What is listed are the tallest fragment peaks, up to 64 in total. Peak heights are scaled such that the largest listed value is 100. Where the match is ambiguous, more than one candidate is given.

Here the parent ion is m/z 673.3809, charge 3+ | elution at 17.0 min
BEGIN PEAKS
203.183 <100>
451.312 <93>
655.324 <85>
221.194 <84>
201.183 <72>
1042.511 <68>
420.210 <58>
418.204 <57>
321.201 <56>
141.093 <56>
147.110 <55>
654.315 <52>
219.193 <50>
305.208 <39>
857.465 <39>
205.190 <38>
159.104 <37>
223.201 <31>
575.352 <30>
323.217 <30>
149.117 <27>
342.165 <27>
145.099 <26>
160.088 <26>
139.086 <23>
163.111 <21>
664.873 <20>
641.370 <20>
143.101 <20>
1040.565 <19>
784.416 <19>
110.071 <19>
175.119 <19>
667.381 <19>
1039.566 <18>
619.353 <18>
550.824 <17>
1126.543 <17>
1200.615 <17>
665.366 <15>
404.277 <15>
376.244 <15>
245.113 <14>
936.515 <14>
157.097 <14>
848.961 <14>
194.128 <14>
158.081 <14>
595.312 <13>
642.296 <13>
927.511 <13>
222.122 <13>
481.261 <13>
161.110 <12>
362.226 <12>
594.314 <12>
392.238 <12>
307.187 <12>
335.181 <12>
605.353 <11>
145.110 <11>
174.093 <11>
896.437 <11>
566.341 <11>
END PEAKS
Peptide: [+304.2054]-AK[+304.2054]YEHNTDK[+304.2054] 90%
Molecular formula: C68[13C]21H144N23[15N]3O26; Calculated mass: 2017.1361 Da; Mass error: -7.5 ppm; Explained intensity: 14%; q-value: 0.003; Protein match: Neutral ceramidase (C7M84_015850, A0A423U9J7); Protein positions: 213-221; Organism: Penaeus vannamei; Precursor neutral mass: 2017.121 Da; Order not shown by the fragments: K2-E4
Ion assignments:
| m/z | ion |
|---|---|
| 110.071 | imm H |
| 305.208 | whole tag |
| 376.244 | b1 |
| 451.312 | y1 |
| 550.824 | b4^2+ |
| 566.341 | y2 |
| 619.353 | b5^2+ |
| 667.381 | y3 |
| 784.416 | b8^2+ |

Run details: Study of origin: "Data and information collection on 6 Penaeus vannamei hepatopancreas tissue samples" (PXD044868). Biological source: Penaeus vannamei. Experimental condition: material: hepatopancreas; treatment: white spot syndrome virus infection; time: 12 h post infection. The sample was digested using trypsin. Measured on Q Exactive HF.